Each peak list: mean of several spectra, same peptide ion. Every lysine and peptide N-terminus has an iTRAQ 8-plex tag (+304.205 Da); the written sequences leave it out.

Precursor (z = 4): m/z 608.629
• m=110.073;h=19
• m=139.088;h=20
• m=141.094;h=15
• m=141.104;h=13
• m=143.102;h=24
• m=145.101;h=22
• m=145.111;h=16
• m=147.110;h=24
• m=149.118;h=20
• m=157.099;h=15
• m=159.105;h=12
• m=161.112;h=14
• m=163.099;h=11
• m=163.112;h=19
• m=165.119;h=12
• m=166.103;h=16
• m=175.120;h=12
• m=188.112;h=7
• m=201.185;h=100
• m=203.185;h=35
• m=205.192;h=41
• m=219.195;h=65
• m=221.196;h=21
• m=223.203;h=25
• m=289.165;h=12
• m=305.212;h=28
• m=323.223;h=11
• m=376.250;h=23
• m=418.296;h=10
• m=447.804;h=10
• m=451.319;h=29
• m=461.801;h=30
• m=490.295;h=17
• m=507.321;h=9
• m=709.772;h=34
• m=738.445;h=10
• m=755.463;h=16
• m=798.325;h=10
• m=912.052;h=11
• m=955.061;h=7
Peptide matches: {"ANKPSAEELKK": 0.90}
Chemical formula: C80[13C]28H187N27[15N]4O30
Calculated monoisotopic mass: 2430.4881 Da
Share of listed intensity explained: 17%
Protein: Peptide methionine sulfoxide reductase MsrB (msrB, P0A746)
Position in protein: 2-12
Taxon: Escherichia coli
Residues whose order the peaks leave open: P4-K10
Annotation:
- y1, 451.319
- y8^2, 755.463
- b1, 376.250
- b2, 490.295
- b3^2, 461.801
- cleaved tag, 305.212

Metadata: The sample was prepared from Escherichia coli. Fragmented by HCD.